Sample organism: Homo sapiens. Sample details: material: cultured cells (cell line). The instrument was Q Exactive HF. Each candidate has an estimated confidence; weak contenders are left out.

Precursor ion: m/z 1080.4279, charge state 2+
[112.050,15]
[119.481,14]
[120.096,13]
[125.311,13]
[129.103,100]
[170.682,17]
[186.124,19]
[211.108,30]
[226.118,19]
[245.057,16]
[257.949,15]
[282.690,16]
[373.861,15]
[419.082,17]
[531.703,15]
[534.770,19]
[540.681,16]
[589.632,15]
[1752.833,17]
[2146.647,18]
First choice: not identified
Measured neutral mass: 2158.841 Da